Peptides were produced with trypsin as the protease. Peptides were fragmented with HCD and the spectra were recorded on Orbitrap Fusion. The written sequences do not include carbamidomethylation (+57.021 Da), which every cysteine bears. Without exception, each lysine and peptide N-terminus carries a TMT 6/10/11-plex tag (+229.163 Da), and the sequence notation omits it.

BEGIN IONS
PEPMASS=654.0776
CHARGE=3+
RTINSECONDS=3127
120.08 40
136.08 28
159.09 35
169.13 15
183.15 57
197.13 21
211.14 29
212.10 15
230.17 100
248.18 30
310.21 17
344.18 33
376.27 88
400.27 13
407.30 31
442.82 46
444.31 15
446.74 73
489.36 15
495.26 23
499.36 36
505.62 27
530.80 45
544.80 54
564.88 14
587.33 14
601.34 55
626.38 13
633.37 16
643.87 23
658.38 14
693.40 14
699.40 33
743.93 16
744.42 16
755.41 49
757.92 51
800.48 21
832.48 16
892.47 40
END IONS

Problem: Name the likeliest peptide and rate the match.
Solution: KLLALMAQEQK
Est. probability: 99%

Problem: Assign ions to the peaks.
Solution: 230.17 -> intact tag; 376.27 -> y1; 407.30 -> b3(2+); 442.82 -> b4(2+); 499.36 -> b5(2+); 564.88 -> b6(2+); 633.37 -> y3; 832.48 -> y5

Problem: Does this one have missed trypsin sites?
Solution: Uncut after K1; total 1.

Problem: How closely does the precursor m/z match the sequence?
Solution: The calculated value is m/z 654.0793, and the resulting error is -2.5 ppm.

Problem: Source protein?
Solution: DNA-directed RNA polymerase I subunit RPA1 (POLR1A, O95602), residues 340 to 350.

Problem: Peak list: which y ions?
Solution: y1, y3 and y5.